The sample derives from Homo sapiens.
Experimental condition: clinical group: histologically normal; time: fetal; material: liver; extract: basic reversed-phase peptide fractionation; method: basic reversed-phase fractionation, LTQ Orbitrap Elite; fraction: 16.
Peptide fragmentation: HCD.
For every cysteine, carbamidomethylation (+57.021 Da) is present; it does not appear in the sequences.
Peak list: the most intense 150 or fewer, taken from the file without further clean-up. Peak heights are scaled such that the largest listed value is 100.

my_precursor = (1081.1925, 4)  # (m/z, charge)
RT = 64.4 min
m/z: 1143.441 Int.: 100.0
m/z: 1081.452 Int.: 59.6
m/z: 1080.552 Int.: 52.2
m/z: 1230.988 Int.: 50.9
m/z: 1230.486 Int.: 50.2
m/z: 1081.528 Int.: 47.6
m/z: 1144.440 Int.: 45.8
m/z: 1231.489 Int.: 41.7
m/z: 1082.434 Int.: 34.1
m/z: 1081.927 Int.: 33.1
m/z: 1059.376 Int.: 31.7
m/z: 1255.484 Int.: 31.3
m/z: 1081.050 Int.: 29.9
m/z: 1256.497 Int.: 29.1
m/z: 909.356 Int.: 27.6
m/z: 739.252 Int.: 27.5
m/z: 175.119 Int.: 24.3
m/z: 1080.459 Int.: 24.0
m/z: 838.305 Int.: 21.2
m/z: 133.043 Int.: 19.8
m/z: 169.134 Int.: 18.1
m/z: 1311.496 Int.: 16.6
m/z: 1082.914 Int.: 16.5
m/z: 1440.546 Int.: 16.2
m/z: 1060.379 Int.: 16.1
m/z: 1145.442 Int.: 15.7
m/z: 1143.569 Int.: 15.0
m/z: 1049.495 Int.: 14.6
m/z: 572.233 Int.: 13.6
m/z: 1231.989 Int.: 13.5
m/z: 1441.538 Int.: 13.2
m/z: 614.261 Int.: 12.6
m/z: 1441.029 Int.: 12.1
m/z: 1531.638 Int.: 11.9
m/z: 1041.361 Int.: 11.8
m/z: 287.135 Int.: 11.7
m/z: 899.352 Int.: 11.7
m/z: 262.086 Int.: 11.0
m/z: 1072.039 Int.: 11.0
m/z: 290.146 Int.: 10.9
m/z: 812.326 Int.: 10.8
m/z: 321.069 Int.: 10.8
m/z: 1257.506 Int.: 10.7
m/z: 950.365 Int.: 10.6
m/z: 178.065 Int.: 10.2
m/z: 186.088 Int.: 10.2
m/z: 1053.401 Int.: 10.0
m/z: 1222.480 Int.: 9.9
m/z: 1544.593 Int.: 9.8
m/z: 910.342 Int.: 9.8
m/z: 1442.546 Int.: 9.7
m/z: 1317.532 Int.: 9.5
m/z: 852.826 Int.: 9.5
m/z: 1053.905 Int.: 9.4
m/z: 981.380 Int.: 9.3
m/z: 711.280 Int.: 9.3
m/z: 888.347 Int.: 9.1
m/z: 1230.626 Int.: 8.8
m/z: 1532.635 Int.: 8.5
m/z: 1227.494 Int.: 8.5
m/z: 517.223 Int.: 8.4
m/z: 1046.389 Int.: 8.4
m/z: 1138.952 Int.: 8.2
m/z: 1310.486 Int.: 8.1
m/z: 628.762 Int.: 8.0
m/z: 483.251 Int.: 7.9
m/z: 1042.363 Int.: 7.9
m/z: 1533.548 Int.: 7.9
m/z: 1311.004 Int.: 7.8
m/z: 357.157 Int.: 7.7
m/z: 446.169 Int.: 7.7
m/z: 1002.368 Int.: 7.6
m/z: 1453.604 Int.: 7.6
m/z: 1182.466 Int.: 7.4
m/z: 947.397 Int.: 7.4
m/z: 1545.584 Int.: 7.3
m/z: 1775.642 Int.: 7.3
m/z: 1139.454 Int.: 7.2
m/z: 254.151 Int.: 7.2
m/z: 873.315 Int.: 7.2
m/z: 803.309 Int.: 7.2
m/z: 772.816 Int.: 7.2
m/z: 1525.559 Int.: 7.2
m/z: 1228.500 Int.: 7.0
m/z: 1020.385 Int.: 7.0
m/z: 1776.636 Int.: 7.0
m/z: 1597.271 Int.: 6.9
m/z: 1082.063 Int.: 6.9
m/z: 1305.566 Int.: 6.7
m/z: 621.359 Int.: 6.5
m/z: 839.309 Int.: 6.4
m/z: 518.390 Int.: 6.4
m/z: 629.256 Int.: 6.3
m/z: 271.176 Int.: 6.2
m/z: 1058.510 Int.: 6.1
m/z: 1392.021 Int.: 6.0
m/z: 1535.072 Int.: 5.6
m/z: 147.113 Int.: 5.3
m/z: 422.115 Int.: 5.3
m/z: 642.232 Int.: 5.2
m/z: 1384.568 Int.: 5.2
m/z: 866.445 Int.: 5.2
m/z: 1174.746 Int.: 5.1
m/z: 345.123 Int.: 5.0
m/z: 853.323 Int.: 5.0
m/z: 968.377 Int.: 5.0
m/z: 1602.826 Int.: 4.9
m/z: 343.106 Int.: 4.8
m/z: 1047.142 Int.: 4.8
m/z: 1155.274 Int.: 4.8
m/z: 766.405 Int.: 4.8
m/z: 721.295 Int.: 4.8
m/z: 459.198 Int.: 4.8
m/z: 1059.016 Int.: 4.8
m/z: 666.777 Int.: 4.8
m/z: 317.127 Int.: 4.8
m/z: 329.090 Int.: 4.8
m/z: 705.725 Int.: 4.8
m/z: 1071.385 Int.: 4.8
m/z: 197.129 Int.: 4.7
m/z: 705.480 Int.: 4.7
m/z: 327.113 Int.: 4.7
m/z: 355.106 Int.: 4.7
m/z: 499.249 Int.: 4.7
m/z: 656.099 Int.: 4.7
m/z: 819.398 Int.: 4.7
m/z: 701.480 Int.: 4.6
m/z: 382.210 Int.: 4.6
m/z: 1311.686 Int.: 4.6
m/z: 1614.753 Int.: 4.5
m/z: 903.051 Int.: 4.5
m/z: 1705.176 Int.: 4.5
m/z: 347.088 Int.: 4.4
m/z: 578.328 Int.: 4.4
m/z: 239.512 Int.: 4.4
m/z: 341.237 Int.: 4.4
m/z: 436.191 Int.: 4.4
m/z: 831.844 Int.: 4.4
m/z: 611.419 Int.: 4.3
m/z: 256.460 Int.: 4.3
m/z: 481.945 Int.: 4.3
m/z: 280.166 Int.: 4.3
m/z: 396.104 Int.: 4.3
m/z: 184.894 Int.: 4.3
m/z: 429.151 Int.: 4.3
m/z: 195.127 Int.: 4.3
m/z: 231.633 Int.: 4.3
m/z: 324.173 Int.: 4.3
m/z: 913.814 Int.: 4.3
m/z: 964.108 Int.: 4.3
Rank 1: IGCDQHTSCPVGQTCCPSLGGSWACCQLPHAVCCEDR with an M+1 precursor
Confidence in the match: 0.90
Modified residues: only the fixed ones
Chemical formula: C171H266N56O60S8
Monoisotopic mass: 4319.7251 Da
Protein: Progranulin (GRN, P28799)
Protein positions: 442-478
Observed mass: 4320.741 Da (M+1 peak)
Ions assigned:
1143.44 y(9)
1230.99 y(21)^2 isotope
1230.49 y(21)^2
1144.44 y(9) isotope
1231.49 y(21)^2 2nd isotope
1059.38 b(9)
1255.48 b(11)
1256.50 b(11) isotope
909.36 y(7)
739.25 y(5)
175.12 y(1)
838.31 y(6)
133.04 Imm-C(cam)
1060.38 b(9) isotope
1145.44 y(9) 2nd isotope
572.23 y(9)^2
1231.99 y(21)^2 3rd isotope
1041.36 b(9)-H2O
899.35 b(8)
290.15 y(2)
812.33 b(7)
1257.51 b(11) 2nd isotope
1053.40 y(17)^2
852.83 y(13)^2
1053.91 y(17)^2 isotope
981.38 y(15)^2
711.28 b(6)
888.35 y(14)^2
1046.39 y(8)
628.76 y(10)^2
1042.36 b(9)-H2O isotope
446.17 b(4)
772.82 y(12)^2
839.31 y(6) isotope
1384.57 y(11)
853.32 y(13)^2 isotope